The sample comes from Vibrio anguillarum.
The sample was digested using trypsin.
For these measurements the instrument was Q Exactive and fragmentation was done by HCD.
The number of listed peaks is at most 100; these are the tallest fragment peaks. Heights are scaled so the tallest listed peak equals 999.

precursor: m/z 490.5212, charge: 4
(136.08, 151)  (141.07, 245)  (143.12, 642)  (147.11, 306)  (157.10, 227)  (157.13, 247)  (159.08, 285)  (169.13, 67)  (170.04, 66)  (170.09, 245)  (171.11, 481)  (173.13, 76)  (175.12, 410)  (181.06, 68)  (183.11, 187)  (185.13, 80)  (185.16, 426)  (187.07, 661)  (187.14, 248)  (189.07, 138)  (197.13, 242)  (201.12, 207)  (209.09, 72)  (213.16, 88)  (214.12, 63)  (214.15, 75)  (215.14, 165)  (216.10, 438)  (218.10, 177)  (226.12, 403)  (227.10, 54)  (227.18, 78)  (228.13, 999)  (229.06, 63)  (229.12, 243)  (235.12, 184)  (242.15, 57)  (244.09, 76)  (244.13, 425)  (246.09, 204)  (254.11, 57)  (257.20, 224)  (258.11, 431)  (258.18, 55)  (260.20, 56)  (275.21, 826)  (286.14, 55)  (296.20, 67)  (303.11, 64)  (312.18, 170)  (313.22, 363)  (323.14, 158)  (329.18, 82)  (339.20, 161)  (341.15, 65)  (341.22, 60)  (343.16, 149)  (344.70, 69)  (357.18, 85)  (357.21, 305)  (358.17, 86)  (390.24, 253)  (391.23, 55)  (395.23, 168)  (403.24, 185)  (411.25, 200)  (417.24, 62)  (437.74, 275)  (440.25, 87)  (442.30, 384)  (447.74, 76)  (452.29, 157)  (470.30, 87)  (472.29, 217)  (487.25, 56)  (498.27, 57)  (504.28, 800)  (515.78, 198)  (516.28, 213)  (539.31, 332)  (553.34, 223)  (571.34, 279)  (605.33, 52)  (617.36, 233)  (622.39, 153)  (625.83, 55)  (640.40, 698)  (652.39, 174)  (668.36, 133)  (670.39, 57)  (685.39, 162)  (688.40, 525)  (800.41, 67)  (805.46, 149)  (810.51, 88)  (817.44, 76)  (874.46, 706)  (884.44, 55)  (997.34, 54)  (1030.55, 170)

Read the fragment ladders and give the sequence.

The precursor appears at m/z 490.5212 with charge 4+; its neutral mass is 1958.056 Da.

Reading from the C-terminal end, the y series starts at water plus a proton (19.018):
y1 147.11: +128.09 = K
y2 275.21: +128.10 = K
y3 390.24: +115.03 = D
y4 504.28: +114.04 = N
y5 617.36: +113.08 = L/I
y6 688.40: +71.04 = A
y7 817.44: +129.04 = E
y8 874.46: +57.02 = G
y(n) 1030.55: +156.09 = maybe R, or G + V; order not shown
End of the y ladder to MH+: 928.51 = a gap (residues unknown)

For the b series, read from the N-terminus and start from a proton (1.007):
b2 229.12: +228.11 = maybe D + L/I, or E + V, or M + P; order not shown
b3 357.21: +128.09 = K
b4 470.30: +113.09 = L/I
b5 571.34: +101.04 = T

Given the precursor mass, the b ion at 571.34 and the y ion at 1030.55 break bonds that are 358.18 apart: a gap (residues unknown)

So far the sequence reads [gap 228.11]KLT[gap 358.18][gap 156.09]GEALNDKK, with masses in place of the unread parts. Each L may be isoleucine.

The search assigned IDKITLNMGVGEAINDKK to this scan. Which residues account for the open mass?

Gap 228.11 -> ID (228.111)
Gap 358.18 -> LNM (358.167)
Gap 156.09 -> GV (156.090)
Its calculated mass is 1958.051 Da, and the precursor gives 1958.056.

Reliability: secure
Explained peaks:
mz,ion
147.11,y1
275.21,y2
390.24,y3
504.28,y4
617.36,y5
688.40,y6
344.70,y6^2
817.44,y7
874.46,y8
437.74,y8^2
1030.55,y10
515.78,y10^2
229.12,b2
357.21,b3
470.30,b4
571.34,b5
257.20,y2-18
258.18,y2-17
487.25,y4-17
244.13,y4-17^2
670.39,y6-18
800.41,y7-17
339.20,b3-18
452.29,b4-18
553.34,b5-18
201.12,a2
442.30,a4
214.12,int(GVG)
258.11,int(GEA)
286.14,int(VGE)
303.11,int(NMG)
329.18,int(TLN)
343.16,int(IND)
357.18,int(VGEA)
358.17,int(NDK)
516.28,y10^2 isotope